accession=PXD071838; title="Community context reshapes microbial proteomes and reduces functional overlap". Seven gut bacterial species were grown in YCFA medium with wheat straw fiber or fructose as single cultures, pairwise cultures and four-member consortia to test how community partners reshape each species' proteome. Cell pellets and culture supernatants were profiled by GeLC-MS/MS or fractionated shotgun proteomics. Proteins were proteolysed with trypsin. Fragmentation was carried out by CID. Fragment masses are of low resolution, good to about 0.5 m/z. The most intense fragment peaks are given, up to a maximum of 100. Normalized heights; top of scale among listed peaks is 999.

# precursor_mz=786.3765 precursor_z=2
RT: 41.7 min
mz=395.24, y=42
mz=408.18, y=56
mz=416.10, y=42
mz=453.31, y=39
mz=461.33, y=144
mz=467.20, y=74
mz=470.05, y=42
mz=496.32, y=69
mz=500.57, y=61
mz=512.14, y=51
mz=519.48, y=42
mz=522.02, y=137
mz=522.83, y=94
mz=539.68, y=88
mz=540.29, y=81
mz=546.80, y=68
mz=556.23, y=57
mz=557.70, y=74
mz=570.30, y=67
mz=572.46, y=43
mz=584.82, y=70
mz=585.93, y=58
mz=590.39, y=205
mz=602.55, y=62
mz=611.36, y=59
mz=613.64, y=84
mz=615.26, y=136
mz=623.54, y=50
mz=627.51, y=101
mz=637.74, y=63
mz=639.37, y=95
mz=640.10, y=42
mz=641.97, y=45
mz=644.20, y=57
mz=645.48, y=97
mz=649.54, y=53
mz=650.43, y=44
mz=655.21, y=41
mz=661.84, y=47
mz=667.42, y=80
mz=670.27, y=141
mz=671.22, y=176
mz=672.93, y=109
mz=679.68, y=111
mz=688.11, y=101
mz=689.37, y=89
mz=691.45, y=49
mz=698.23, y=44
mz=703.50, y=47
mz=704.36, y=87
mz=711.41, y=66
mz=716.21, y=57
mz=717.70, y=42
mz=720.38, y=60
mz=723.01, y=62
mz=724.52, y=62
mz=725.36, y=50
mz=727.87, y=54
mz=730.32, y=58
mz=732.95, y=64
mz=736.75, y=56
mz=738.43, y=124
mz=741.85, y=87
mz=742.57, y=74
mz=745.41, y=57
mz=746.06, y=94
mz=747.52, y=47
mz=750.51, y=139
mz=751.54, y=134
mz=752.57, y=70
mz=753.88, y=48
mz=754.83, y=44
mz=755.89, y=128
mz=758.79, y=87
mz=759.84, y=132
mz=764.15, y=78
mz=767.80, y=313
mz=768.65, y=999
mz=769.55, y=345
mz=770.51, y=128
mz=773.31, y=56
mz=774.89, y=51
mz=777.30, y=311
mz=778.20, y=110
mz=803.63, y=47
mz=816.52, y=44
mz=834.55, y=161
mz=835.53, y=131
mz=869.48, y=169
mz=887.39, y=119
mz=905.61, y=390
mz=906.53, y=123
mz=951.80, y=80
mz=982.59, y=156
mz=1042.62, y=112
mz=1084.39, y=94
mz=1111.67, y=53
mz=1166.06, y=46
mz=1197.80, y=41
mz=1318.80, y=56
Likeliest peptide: TIEDAHAMIEAGASR, probability 99%
Modifications: none | Precursor error: -1.6 ppm | Explained intensity: 26% | Backbone bonds with an ion: 7 of 14 | Organism: Butyrivibrio fibrisolvens | Measured neutral mass: 1570.738 Da
Assigned peaks:
905.61,y9
777.30,precursor-H2O++
590.39,y6
869.48,b8
834.55,y8
982.59,b9
461.33,y5
522.02,y10++
738.43,b7
906.53,y9 isotope
1042.62,y10
679.68,y13++
639.37,a6
667.42,b6
720.38,b7-H2O
1111.67,b10
703.50,y7
816.52,y8-H2O
572.46,y6-H2O